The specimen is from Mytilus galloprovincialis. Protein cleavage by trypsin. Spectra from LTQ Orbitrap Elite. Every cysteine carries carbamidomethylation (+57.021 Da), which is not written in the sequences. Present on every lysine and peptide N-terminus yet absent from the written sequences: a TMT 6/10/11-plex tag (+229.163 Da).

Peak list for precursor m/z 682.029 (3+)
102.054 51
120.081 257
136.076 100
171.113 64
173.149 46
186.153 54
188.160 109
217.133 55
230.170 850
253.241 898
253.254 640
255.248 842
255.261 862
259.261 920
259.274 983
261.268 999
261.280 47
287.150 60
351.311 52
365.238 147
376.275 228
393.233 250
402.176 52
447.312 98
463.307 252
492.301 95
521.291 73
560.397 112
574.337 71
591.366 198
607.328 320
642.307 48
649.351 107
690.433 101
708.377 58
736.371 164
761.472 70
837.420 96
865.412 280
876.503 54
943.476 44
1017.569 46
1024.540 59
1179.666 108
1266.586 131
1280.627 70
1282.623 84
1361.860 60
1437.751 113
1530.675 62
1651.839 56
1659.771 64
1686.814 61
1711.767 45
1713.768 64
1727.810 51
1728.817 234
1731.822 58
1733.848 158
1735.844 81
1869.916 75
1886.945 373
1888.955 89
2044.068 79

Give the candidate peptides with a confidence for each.
YVDEEFRDAVQSK (99%)

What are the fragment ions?
376.275 y1 +K; 463.307 y2 +S; 591.366 y3 +Q; 690.433 y4 +V; 761.472 y5 +A; 876.503 y6 +D; 1179.666 y8 +FR; 1437.751 y10 +EE; 1651.839 y12 +VD; 393.233 b1 +Y; 492.301 b2 +V; 607.328 b3 +D; 736.371 b4 +E; 865.412 b5 +E; 642.307 b8(2+) +FRD; 574.337 y3-NH3; 1266.586 b8-NH3; 365.238 a1; 708.377 a4; 837.420 a5; 2044.068 parent; 102.054 E immonium; 120.081 F immonium; 136.076 Y immonium; 230.170 cleaved tag